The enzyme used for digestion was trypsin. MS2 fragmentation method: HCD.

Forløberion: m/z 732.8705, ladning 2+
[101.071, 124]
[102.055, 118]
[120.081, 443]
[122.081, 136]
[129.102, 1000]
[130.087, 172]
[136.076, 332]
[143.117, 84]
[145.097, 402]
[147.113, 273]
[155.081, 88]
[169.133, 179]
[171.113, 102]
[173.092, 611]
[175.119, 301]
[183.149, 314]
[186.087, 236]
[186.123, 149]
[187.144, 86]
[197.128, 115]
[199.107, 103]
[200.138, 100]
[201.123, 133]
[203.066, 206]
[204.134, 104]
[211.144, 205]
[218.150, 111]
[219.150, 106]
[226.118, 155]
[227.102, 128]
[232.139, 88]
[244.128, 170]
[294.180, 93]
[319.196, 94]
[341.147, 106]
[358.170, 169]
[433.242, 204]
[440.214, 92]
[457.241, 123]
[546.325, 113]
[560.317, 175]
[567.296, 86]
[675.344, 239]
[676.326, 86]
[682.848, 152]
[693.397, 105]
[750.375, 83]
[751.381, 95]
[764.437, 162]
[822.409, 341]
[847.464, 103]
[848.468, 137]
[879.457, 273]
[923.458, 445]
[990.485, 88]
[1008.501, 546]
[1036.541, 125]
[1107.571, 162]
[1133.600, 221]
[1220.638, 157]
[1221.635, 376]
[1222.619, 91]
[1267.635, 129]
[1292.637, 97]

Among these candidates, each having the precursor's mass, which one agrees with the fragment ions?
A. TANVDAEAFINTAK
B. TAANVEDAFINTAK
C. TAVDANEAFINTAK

Option: B; peptide: TAANVEDAFINTAK. b and y ions matched to peaks: 9 for A, 15 for B and 9 for C.

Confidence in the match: 0.99
Annotation:
102.055	imm. E
120.081	imm. F
129.102	y1-H2O
130.087	y1-NH3
145.097	a2
147.113	y1
155.081	b2-H2O
173.092	b2
186.087	int(AN)
200.138	y2-H2O
201.123	y2-NH3
218.150	y2
226.118	b3-H2O
244.128	b3
319.196	y3
341.147	b4-NH3
358.170	b4
433.242	y4
440.214	b5-NH3
457.241	b5
546.325	y5
693.397	y6
764.437	y7
879.457	y8
990.485	y9-H2O
1008.501	y9
1107.571	y10
1292.637	y12